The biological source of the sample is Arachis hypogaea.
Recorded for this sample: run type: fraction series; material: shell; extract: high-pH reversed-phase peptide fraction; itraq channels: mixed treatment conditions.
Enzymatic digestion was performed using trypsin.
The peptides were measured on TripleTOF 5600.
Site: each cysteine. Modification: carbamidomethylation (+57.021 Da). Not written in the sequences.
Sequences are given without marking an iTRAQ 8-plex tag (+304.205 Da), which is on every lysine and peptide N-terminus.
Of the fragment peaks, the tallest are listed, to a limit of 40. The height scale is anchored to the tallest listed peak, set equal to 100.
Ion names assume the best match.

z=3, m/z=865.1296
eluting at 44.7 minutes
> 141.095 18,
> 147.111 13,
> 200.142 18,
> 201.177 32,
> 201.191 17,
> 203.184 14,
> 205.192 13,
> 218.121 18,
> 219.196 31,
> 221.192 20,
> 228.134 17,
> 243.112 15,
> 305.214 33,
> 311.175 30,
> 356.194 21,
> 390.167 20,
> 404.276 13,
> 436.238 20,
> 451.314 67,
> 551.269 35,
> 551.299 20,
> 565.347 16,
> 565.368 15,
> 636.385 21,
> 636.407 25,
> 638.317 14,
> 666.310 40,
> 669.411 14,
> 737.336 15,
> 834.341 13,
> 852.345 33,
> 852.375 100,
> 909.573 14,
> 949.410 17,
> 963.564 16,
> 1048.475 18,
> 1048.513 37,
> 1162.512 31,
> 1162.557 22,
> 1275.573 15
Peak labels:
- b5, 852.375
- y1, 451.314
- b3, 666.310
- b2, 551.269
- y3, 636.407
- b8, 1162.557
- b7, 1048.475
- b6, 949.410
- y6, 963.564
- y2, 565.368
- b4, 737.336
- a3, 638.317
- b5-H2O, 834.341
Likeliest peptide: MDN[Deamidated]ADPVNLQNLVDIANK
Probability correct: 0.99
Alternatives: nothing close
PTMs: deamidation on N3; Calculated mass: 2592.3679 Da; Intensity explained: 41%; Neutral mass: 2592.367 Da; Residues whose order the peaks leave open: M1-D2, L9-L12, V13-I15